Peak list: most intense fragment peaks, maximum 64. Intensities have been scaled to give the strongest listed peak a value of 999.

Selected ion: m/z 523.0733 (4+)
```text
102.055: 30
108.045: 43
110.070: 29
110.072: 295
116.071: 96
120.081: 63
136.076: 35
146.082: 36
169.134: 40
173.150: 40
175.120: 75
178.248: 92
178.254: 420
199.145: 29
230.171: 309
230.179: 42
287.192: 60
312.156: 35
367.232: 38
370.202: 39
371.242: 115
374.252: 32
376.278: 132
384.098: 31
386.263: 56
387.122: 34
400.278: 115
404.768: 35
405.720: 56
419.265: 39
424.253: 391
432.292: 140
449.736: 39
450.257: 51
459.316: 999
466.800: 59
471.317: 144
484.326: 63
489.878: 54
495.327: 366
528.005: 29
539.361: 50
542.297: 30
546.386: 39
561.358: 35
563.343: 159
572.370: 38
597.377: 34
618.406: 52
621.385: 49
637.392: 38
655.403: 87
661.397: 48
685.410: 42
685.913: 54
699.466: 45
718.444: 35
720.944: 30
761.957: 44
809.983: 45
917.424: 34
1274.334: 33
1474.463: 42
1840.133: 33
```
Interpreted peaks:
m/z 102.055: imm(E)
m/z 110.072: imm(H)
m/z 175.120: y1
m/z 230.171: intact tag
m/z 287.192: b1
m/z 371.242: y3
m/z 400.278: b2
m/z 471.317: b3
m/z 484.326: y4
m/z 539.361: y7 2+
m/z 621.385: y5
m/z 637.392: b5-H2O
m/z 655.403: b5
m/z 661.397: y9 2+
m/z 685.410: b9 2+
m/z 685.913: b9 2+ isotope
m/z 809.983: y12 2+
Peptide: [+229.1629]-GIAPSLEDK[+229.1629]VHLPVR [confident]
Mods: a TMT 6/10/11-plex tag on the N-terminus and a TMT 6/10/11-plex tag on K9
Calculated mass: 2088.2461 Da
Error: +8.6 ppm
Cleavages seen: 11 of 14
Source protein: Hydantoinase/oxoprolinase (Dhaf_2734, B8FWE8)
Protein positions: 430-444
Protein's organism: Desulfitobacterium hafniense
Observed mass: 2088.264 Da

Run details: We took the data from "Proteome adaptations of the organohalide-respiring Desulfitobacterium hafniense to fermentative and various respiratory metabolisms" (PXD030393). Sample: Desulfitobacterium hafniense DCB-2. Digestion of the proteins employed trypsin. Peptides were fragmented with HCD and the spectra were recorded on Orbitrap Fusion Lumos.